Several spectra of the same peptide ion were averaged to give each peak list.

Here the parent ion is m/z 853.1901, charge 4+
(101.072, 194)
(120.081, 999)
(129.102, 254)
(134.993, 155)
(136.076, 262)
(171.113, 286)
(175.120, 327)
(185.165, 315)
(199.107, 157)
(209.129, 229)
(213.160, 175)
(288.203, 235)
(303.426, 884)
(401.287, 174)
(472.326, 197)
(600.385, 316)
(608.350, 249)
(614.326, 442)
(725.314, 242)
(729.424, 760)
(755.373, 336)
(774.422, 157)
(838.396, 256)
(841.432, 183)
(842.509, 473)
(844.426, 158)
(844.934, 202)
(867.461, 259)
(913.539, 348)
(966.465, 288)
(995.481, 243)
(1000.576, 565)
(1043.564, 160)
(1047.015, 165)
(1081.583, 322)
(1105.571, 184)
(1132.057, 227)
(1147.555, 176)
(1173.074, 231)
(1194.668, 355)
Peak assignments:
m/z 175.120: y1
m/z 288.203: y2
m/z 401.287: y3
m/z 472.326: y4
m/z 600.385: y5
m/z 729.424: y6
m/z 842.509: y7
m/z 913.539: y8
m/z 1000.576: y9
m/z 608.350: b5
m/z 1105.571: b10
m/z 1132.057: b21(2+)
m/z 101.072: imm(Q)
m/z 120.081: imm(F)
Peptide call: IPHLFPGDDLKLQTAQDSDNGFSALEQALLR 0.90
PTMs: none; Monoisotopic mass: 3408.7314 Da; Backbone bonds with an ion: 12 of 30; Residues whose order the peaks leave open: I1-F5, P6-L10, K11-G21

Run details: Organism of origin: Escherichia coli. Peptide fragmentation: HCD.